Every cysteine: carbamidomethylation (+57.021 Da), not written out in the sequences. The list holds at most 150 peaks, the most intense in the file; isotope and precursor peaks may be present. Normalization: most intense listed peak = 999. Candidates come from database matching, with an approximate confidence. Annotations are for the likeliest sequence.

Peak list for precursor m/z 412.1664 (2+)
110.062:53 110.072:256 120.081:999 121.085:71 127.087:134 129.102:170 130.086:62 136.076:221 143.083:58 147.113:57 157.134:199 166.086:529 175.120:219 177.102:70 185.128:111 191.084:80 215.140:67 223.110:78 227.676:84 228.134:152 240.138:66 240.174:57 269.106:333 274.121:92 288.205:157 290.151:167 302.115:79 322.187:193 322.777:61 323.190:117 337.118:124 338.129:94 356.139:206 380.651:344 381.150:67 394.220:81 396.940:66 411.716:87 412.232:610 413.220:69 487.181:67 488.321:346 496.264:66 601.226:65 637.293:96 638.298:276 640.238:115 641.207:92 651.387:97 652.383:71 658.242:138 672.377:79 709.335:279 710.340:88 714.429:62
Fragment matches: y1 at 166.086; y2 at 223.110; b2 at 269.106; b3 at 356.139; b4 at 487.181; b5 at 601.226; b6 at 658.242; b3-H2O at 338.129; b6-H2O at 640.238; b6-NH3 at 641.207; H immonium at 110.072; F immonium at 120.081; F immonium 13C at 121.085
Call: MHSMNGF
Conf.: very likely
PTMs: none
Chemical formula: C34H50N10O10S2
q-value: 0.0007
Protein: Ceruloplasmin (CP, P00450)
Organism: Homo sapiens
Peptide ends: one end was not made by the enzyme
Residues the ladder does not order: M1-H2

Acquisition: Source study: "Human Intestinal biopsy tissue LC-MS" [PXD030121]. The sample analysed here came from Homo sapiens. Conditions of this sample: material: colon biopsy tissue; clinical group: severe ulcerative colitis; treatment: none (no infliximab history). Cleavage enzyme: trypsin. Measured on Orbitrap Exploris 480 (HCD).